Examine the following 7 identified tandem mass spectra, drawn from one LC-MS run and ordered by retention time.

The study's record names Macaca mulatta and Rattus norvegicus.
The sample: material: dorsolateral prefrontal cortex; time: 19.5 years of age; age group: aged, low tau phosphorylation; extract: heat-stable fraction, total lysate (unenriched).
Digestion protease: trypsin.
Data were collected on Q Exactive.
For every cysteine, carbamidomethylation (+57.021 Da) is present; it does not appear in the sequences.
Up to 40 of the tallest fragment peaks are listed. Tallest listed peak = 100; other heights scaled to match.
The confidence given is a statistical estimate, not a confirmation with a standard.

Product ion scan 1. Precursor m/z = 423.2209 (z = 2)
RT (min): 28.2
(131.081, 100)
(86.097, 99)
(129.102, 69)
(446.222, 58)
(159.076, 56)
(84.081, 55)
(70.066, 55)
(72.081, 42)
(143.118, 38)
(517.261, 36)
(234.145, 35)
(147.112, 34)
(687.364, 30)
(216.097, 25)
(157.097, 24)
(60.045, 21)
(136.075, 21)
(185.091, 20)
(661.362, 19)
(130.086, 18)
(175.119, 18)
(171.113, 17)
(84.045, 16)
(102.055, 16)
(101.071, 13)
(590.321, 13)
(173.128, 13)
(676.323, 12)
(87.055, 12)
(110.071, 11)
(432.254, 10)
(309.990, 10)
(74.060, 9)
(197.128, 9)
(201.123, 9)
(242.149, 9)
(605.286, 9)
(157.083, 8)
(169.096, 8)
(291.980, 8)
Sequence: SAGLAPDSK (prob. 0.99)
Precursor mass error: -2.1 ppm
Matched intensity: 70%
Cleavages seen: 6 of 8
Labelled peaks: 147.112 = y1+, 234.145 = y2+, 446.222 = y4+, 517.261 = y5+, 687.364 = y7+, 159.076 = b2+, 216.097 = b3+, 129.102 = y1-H2O+, 130.086 = y1-NH3+, 60.045 = a1+, 131.081 = a2+, 143.118 = int GL-CO, 169.096 = int AP, 171.113 = int GL, 242.149 = int AGL, 70.066 = P immonium, 84.081 = K-NH3 immonium, 86.097 = L/I immonium

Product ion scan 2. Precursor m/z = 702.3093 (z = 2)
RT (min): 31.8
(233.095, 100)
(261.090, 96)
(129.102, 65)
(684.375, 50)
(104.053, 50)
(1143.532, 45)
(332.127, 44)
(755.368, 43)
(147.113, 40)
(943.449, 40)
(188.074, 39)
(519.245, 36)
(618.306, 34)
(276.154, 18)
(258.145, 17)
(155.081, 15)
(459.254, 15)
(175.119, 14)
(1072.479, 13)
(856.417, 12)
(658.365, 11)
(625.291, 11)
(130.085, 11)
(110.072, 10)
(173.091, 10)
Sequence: MEAESTHVNEEK (prob. 0.99)
Precursor mass error: +0.4 ppm
Matched intensity: 80%
Cleavages seen: 9 of 11
Labelled peaks: 147.113 = y1+, 276.154 = y2+, 519.245 = y4+, 618.306 = y5+, 755.368 = y6+, 856.417 = y7+, 943.449 = y8+, 1072.479 = y9+, 1143.532 = y10+, 261.090 = b2+, 332.127 = b3+, 129.102 = y1-H2O+, 130.085 = y1-NH3+, 258.145 = y2-H2O+, 233.095 = a2+, 104.053 = M immonium, 110.072 = H immonium

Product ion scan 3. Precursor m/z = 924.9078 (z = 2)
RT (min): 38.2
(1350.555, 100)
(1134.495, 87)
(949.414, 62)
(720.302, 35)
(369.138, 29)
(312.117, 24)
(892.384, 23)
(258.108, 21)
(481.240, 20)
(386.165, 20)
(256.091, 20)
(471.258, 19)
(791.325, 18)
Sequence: QEAGISEGQGTAGEEEEK (prob. 0.90)
Precursor mass error: -0.6 ppm
Matched intensity: 88%
Cleavages seen: 7 of 17
Labelled peaks: 720.302 = y6+, 892.384 = y8+, 949.414 = y9+, 1134.495 = y11+, 1350.555 = y13+, 258.108 = b2+, 386.165 = b4+, 312.117 = b3-NH3+, 369.138 = b4-NH3+, 481.240 = b5-H2O+

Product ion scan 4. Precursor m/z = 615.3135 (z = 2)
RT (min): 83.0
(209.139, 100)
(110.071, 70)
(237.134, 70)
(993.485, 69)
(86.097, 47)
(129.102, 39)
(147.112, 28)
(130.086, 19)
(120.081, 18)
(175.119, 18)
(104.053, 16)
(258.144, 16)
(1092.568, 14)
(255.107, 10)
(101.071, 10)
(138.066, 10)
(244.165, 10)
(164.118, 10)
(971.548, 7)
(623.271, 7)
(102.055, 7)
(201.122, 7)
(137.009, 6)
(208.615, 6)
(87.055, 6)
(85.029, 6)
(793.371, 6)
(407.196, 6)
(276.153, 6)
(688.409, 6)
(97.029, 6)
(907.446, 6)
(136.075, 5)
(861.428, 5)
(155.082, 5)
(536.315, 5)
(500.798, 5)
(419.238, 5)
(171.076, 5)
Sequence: HVSIVASEMEK (prob. 0.99)
Precursor mass error: +0.2 ppm
Matched intensity: 77%
Cleavages seen: 8 of 10
Labelled peaks: 147.112 = y1+, 276.153 = y2+, 407.196 = y3+, 623.271 = y5+, 793.371 = y7+, 993.485 = y9+, 1092.568 = y10+, 237.134 = b2+, 536.315 = b5+, 129.102 = y1-H2O+, 130.086 = y1-NH3+, 258.144 = y2-H2O+, 419.238 = b4-H2O+, 209.139 = a2+, 201.122 = int SI, 86.097 = L/I immonium, 102.055 = E immonium, 104.053 = M immonium, 110.071 = H immonium

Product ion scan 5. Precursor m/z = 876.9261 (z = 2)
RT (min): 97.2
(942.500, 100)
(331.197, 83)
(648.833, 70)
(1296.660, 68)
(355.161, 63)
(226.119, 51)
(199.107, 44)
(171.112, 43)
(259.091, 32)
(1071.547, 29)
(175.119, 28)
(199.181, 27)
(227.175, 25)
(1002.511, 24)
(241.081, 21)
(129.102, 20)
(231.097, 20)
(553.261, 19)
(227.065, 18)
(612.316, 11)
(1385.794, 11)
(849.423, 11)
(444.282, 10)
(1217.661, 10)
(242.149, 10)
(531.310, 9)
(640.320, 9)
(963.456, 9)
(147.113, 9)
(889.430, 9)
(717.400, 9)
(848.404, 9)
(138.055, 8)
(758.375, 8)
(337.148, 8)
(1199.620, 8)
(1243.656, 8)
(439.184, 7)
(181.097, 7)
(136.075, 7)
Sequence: EEPTPQEPQWSLPSK (prob. 0.99)
Precursor mass error: +0.6 ppm
Matched intensity: 76%
Cleavages seen: 9 of 14
Labelled peaks: 147.113 = y1+, 331.197 = y3+, 444.282 = y4+, 531.310 = y5+, 717.400 = y6+, 942.500 = y8+, 1071.547 = y9+, 1296.660 = y11+, 648.833 = y11++, 259.091 = b2+, 129.102 = y1-H2O+, 640.320 = y11-NH3++, 241.081 = b2-H2O+, 439.184 = b4-H2O+, 231.097 = a2+, 171.112 = int PT-CO, 181.097 = int PT-H2O, 199.107 = int PT, 226.119 = int PQ, 337.148 = int PQE-H2O, 355.161 = int PQE, 553.261 = int PTPQE, 612.316 = int PQWSL

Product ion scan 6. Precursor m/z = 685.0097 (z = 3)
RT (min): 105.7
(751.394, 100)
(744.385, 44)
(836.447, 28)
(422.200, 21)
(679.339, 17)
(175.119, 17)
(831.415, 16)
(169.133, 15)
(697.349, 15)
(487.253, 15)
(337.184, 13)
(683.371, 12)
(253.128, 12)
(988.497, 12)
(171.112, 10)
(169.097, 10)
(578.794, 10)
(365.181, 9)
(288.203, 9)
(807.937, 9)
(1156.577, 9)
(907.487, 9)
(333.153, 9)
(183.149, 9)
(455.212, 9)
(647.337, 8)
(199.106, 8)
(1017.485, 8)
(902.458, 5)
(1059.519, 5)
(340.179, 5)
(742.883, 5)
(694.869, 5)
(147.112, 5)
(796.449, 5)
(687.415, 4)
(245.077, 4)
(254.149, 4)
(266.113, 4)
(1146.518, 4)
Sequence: TPPSNLSPIEDASPTEELR (prob. 0.99)
Precursor mass error: +3.0 ppm
Matched intensity: 36%
Cleavages seen: 10 of 18
Labelled peaks: 175.119 = y1+, 288.203 = y2+, 647.337 = y5+, 744.385 = y6+, 831.415 = y7+, 902.458 = y8+, 1017.485 = y9+, 1146.518 = y10+, 199.106 = b2+, 697.349 = b7+, 907.487 = b9+, 365.181 = b4-H2O+, 171.112 = a2+, 679.339 = parent-NH3+++, 455.212 = int PIED

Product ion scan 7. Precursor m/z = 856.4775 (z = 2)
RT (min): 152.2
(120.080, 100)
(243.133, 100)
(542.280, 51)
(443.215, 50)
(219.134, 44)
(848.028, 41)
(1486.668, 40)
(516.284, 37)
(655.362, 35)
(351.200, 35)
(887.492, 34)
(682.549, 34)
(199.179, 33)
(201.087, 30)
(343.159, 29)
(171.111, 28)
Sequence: IEIEAVAVQGPLTTASL (prob. 0.90)
Precursor mass error: +0.0 ppm
Matched intensity: 36%
Cleavages seen: 4 of 16
Labelled peaks: 219.134 = y2+, 887.492 = y9+, 243.133 = b2+, 655.362 = b6+, 443.215 = int EIEA